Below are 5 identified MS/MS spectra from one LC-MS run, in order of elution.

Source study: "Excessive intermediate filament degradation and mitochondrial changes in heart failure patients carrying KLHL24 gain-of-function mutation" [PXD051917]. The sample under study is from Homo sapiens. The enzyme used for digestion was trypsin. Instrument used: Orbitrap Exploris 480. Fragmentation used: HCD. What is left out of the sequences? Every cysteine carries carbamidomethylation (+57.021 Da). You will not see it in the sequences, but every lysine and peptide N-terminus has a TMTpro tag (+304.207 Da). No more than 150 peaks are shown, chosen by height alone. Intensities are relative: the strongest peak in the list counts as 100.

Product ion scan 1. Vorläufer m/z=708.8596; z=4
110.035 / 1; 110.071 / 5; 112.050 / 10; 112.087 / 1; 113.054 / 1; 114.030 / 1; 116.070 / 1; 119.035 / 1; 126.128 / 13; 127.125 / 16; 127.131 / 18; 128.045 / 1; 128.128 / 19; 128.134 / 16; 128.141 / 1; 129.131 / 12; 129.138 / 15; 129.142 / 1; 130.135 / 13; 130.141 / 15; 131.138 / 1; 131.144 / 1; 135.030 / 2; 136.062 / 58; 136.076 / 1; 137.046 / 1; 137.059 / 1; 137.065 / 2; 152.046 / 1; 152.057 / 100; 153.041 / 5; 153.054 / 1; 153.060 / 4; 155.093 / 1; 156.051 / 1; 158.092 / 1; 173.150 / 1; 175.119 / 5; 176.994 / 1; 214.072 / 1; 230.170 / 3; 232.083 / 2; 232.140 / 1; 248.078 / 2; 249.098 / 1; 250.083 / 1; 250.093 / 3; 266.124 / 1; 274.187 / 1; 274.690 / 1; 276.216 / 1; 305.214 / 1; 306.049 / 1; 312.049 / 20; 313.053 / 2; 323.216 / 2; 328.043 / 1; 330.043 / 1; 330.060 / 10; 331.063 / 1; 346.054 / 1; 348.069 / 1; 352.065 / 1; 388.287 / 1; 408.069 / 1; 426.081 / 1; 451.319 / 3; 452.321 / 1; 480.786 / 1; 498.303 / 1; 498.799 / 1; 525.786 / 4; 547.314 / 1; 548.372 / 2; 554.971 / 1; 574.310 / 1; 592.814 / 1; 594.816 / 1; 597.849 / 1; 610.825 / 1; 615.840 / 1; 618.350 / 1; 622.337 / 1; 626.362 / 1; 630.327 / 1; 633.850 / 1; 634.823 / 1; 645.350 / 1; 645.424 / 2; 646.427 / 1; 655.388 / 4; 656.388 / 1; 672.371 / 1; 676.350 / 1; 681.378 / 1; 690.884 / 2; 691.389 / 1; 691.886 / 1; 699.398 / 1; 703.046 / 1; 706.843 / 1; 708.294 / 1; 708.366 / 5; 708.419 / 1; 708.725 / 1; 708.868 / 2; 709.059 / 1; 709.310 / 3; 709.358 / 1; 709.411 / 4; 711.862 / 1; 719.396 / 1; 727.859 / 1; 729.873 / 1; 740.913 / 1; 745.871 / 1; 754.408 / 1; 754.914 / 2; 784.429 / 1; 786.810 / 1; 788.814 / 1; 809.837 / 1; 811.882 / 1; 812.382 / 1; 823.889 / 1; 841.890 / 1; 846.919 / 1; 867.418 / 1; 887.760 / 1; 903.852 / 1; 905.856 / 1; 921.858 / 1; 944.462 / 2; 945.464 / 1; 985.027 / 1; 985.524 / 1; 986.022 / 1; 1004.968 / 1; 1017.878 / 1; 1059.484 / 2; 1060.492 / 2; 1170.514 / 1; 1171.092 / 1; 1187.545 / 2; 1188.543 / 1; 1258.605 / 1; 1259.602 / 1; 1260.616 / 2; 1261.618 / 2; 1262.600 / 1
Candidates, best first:
  KEEAGAGEQHQDCEPAAAAVR | fairly confident
Peak assignments: y1 = 175.119, y2 = 274.187, y7 = 655.388, y8 = 784.429, y9 = 944.462, y10 = 1059.484, y11 = 1187.545, b3++ = 498.303, b6++ = 597.849, b7++ = 626.362, b8++ = 690.884, b9++ = 754.914, b12+++ = 630.327, y1-NH3 = 158.092, y11-NH3 = 1170.514, imm H = 110.071, imm R-NH3 = 112.087, whole tag = 305.214, tag reporter = 126.128, tag reporter = 127.125, tag reporter = 127.131, tag reporter = 128.128, tag reporter = 128.134, tag reporter = 128.141, tag reporter = 129.131, tag reporter = 129.138, tag reporter = 129.142, tag reporter = 130.135, tag reporter = 130.141, tag reporter = 131.138, tag reporter = 131.144, y7 isotope = 656.388, b8++ isotope = 691.389, b8++ 2nd isotope = 691.886, y9 isotope = 945.464, y10 isotope = 1060.492, y11 isotope = 1188.543

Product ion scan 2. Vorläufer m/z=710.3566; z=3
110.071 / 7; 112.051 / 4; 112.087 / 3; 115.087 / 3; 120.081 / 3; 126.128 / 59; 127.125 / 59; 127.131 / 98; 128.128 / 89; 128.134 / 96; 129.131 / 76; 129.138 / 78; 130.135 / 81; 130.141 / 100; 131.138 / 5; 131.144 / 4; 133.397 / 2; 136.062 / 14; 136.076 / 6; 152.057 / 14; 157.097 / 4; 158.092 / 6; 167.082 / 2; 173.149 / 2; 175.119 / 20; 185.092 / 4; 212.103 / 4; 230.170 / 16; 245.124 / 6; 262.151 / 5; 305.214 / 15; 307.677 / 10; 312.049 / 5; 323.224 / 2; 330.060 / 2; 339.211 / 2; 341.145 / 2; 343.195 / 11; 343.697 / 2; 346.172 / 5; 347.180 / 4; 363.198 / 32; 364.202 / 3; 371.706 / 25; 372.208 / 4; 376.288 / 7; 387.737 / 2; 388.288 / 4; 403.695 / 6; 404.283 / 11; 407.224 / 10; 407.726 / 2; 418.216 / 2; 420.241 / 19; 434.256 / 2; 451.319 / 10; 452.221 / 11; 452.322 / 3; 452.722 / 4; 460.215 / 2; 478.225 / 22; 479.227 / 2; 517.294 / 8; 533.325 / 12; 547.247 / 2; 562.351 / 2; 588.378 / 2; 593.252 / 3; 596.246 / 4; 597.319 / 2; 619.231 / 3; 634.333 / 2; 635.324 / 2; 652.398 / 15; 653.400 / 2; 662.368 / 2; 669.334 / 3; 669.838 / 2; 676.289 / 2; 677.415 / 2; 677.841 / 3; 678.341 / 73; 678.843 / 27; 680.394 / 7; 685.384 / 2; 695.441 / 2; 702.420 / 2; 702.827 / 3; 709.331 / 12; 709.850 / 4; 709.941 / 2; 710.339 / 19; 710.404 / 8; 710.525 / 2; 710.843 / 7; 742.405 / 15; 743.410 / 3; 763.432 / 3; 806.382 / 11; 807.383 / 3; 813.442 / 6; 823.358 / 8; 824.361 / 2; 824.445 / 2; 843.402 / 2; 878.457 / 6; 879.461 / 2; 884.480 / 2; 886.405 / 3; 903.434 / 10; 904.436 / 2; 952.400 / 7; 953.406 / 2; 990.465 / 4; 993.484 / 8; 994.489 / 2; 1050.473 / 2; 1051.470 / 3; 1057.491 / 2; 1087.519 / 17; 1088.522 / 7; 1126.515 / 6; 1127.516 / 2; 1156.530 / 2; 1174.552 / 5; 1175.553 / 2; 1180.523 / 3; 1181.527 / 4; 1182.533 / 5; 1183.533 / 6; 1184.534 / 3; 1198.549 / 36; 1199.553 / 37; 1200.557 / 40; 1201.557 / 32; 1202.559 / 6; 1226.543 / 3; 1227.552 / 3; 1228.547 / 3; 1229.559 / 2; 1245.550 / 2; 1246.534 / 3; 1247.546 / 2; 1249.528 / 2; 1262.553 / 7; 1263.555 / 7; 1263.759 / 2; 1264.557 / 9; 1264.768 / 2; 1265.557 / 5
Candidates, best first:
  DPPAGAAASPSPPLSSCSR | confident
Peak assignments: y1 = 175.119, y2 = 262.151, y5 = 596.246, y7 = 806.382, y7++ = 403.695, y8 = 903.434, y8++ = 452.221, y9 = 990.465, y10 = 1087.519, y11 = 1174.552, b1 = 420.241, b2 = 517.294, b4 = 685.384, b5 = 742.405, b6 = 813.442, b7 = 884.480, y1-NH3 = 158.092, y2-NH3 = 245.124, y8-NH3 = 886.405, y11-H2O = 1156.530, imm R-NH3 = 112.087, whole tag = 305.214, tag reporter = 126.128, tag reporter = 127.125, tag reporter = 127.131, tag reporter = 128.128, tag reporter = 128.134, tag reporter = 129.131, tag reporter = 129.138, tag reporter = 130.135, tag reporter = 130.141, tag reporter = 131.138, tag reporter = 131.144, y8++ isotope = 452.722, b5 isotope = 743.410, y7 isotope = 807.383, y8 isotope = 904.436, y10 isotope = 1088.522, y11 isotope = 1175.553
Apparently also in the isolation window: VEFM(ox)DDTSR [z=2] - y3 = 363.198, y4 = 478.225, b2 = 533.325, y5 = 593.252, b3 = 680.394

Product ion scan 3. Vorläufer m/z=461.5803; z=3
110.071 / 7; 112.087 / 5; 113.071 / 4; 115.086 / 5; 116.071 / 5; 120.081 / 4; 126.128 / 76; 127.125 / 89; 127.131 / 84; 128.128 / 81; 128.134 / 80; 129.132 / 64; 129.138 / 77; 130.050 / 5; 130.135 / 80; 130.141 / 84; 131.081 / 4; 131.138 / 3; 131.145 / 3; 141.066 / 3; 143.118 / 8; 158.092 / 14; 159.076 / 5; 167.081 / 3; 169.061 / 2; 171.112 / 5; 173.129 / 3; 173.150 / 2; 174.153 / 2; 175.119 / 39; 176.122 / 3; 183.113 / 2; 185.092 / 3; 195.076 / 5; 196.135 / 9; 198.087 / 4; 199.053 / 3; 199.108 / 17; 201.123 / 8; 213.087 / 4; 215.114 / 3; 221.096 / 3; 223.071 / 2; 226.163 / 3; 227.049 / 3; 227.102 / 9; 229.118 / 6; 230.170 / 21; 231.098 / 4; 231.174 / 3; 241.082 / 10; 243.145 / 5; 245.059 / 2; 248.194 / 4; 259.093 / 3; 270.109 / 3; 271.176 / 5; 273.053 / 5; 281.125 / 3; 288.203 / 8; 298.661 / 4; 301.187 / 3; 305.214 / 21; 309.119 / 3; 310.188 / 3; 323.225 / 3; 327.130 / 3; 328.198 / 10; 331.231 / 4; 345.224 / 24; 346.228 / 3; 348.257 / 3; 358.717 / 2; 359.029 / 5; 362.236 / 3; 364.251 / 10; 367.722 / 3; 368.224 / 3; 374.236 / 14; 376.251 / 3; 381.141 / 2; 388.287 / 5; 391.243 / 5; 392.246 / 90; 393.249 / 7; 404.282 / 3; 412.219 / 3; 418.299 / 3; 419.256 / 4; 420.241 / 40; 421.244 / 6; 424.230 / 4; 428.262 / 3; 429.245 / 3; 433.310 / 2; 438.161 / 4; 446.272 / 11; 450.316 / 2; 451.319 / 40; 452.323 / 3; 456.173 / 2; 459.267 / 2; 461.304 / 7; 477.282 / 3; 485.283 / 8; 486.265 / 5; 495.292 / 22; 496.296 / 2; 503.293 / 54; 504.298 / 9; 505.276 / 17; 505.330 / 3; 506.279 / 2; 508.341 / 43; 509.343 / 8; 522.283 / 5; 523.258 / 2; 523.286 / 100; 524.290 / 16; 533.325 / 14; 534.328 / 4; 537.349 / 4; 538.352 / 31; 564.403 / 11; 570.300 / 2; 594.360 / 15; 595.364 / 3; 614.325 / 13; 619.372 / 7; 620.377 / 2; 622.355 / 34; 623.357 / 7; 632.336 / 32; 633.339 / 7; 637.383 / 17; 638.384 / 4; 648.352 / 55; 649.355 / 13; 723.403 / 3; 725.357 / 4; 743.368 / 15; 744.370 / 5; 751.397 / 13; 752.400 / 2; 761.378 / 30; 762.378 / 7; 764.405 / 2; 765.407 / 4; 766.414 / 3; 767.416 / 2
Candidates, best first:
  SMVEEGTGLR | confident
Peak assignments: y1 = 175.119, y2 = 288.203, y3 = 345.224, y4 = 446.272, y5 = 503.293, y6 = 632.336, y7 = 761.378, b1 = 392.246, b2 = 523.286, b3 = 622.355, b4 = 751.397, y1-NH3 = 158.092, y2-NH3 = 271.176, y3-NH3 = 328.198, y4-H2O = 428.262, y4-NH3 = 429.245, y5-H2O = 485.283, y5-NH3 = 486.265, y5-H2O++ = 243.145, y6-H2O = 614.325, y7-H2O = 743.368, b2-H2O = 505.276, a1 = 364.251, a2 = 495.292, a3 = 594.360, a4 = 723.403, int GT-CO = 131.081, int GT-H2O = 141.066, int GL-CO = 143.118, int GT = 159.076, int GL = 171.112, int VE-CO = 201.123, int VE = 229.118, int EE-CO = 231.098, int EE-H2O = 241.082, int EE = 259.093, imm R-NH3 = 112.087, whole tag = 305.214, tag reporter = 126.128, tag reporter = 127.125, tag reporter = 127.131, tag reporter = 128.128, tag reporter = 128.134, tag reporter = 129.132, tag reporter = 129.138, tag reporter = 130.135, tag reporter = 130.141, tag reporter = 131.138, tag reporter = 131.145, y1 isotope = 176.122, y3 isotope = 346.228, b1 isotope = 393.249, a2 isotope = 496.296, y5 isotope = 504.298, b2-H2O isotope = 506.279, b2 isotope = 524.290, a3 isotope = 595.364, b3 isotope = 623.357, y6 isotope = 633.339, y7-H2O isotope = 744.370, b4 isotope = 752.400, y7 isotope = 762.378

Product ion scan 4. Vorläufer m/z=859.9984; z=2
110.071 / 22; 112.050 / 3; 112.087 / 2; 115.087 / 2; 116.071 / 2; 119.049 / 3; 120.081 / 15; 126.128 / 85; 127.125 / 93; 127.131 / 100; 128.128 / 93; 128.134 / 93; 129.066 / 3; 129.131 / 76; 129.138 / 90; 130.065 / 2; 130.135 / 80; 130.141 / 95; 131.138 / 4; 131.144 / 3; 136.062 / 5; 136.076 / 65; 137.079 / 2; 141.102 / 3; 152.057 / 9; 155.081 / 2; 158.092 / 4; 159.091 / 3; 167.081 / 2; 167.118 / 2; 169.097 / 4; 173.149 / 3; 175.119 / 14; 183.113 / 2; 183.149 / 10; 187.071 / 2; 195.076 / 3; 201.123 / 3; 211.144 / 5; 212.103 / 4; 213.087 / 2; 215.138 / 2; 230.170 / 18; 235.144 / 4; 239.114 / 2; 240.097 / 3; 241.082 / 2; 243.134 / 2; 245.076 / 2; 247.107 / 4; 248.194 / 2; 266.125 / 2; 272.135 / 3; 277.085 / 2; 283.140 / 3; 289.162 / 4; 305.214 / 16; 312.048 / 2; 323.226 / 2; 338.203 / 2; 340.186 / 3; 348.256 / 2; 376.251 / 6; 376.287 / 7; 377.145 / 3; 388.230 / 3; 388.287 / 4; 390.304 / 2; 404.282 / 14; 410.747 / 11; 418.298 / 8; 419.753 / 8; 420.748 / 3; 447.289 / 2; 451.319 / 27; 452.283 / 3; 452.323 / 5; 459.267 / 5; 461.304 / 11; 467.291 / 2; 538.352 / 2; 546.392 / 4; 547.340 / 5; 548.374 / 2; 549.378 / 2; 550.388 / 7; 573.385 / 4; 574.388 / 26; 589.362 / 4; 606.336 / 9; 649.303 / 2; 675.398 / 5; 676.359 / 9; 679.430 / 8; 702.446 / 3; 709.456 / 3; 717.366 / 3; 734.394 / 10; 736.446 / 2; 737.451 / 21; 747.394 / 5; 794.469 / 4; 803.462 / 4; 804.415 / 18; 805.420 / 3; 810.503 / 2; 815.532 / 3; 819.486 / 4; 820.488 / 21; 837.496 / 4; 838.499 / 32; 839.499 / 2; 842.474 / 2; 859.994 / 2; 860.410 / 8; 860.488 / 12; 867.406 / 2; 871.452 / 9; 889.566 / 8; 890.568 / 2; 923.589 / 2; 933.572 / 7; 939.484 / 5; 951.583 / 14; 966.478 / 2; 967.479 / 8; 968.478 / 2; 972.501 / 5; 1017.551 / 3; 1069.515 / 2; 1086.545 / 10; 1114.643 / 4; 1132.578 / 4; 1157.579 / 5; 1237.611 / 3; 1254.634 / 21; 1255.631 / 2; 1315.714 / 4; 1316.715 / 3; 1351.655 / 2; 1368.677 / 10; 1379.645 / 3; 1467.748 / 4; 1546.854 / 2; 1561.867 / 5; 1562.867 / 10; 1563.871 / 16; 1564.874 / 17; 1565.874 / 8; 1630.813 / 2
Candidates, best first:
  VGQLLLQGSACIR | fairly confident
Peak assignments: y1 = 175.119, y9 = 1017.551, y12 = 1315.714, b1 = 404.282, b2 = 461.304, b3 = 589.362, b4 = 702.446, b5 = 815.532, y1-NH3 = 158.092, a1 = 376.287, precursor++ = 859.994, imm R-NH3 = 112.087, whole tag = 305.214, tag reporter = 126.128, tag reporter = 127.125, tag reporter = 127.131, tag reporter = 128.128, tag reporter = 128.134, tag reporter = 129.131, tag reporter = 129.138, tag reporter = 130.135, tag reporter = 130.141, tag reporter = 131.138, tag reporter = 131.144, y12 isotope = 1316.715

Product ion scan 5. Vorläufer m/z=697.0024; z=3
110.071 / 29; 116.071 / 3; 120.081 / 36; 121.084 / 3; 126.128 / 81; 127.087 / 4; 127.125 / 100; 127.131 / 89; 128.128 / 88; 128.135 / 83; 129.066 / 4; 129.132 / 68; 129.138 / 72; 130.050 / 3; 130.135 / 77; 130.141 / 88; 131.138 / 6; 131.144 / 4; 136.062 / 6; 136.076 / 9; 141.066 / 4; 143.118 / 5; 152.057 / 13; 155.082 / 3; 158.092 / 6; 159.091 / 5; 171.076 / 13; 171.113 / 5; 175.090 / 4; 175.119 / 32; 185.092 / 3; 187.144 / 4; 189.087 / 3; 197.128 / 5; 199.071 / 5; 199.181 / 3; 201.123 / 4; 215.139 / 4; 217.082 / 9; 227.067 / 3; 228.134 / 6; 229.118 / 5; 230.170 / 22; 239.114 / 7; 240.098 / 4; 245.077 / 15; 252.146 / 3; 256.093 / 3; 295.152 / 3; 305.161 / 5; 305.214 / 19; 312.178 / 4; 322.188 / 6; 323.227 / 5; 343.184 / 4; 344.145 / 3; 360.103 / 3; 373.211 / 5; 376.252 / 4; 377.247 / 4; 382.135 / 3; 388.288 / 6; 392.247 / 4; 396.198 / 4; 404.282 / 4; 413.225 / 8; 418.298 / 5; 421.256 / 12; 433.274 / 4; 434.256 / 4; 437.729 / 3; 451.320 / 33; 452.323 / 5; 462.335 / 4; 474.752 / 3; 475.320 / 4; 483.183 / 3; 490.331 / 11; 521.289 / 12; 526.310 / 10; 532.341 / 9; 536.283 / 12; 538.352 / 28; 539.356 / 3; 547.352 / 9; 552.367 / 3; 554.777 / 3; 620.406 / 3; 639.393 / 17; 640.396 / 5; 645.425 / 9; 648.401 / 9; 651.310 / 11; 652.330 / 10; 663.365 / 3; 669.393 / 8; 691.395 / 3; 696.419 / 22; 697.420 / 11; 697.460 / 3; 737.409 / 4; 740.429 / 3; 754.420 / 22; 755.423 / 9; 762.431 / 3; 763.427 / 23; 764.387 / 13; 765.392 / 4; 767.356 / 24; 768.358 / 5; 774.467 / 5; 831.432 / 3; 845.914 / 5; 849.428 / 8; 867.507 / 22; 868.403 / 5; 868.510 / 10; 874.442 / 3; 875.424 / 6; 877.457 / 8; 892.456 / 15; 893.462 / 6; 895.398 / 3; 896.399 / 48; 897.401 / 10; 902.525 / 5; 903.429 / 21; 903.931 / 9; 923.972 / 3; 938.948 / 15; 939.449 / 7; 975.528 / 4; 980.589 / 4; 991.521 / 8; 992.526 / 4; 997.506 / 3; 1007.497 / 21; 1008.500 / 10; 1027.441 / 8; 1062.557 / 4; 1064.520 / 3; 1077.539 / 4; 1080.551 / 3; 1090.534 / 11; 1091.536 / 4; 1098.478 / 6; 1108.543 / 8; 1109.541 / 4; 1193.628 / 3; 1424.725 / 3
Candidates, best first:
  SEMDEMAVQLDDVFR | confident
Peak assignments: y1 = 175.119, y2 = 322.188, y3 = 421.256, y4 = 536.283, y5 = 651.310, y6 = 764.387, y7 = 892.456, y8 = 991.521, y9 = 1062.557, b1 = 392.247, b2 = 521.289, b3 = 652.330, b4 = 767.356, b5 = 896.399, b6 = 1027.441, b7 = 1098.478, y1-NH3 = 158.092, y2-NH3 = 305.161, y7-H2O = 874.442, y7-NH3 = 875.424, y7-H2O++ = 437.729, a5 = 868.403, int LDD = 344.145, imm F = 120.081, whole tag = 305.214, tag reporter = 126.128, tag reporter = 127.125, tag reporter = 127.131, tag reporter = 128.128, tag reporter = 128.135, tag reporter = 129.132, tag reporter = 129.138, tag reporter = 130.135, tag reporter = 130.141, tag reporter = 131.138, tag reporter = 131.144, imm F isotope = 121.084, y6 isotope = 765.392, b4 isotope = 768.358, y7 isotope = 893.462, b5 isotope = 897.401, y8 isotope = 992.526
Apparently also in the isolation window: ATGEADVEFVTHEDAVAAMSK [z=4] - y1 = 451.320, y2 = 538.352, b4 = 663.365, y3 = 669.393, y4 = 740.429, b6 = 849.428, b8 = 1077.539, b11 = 1424.725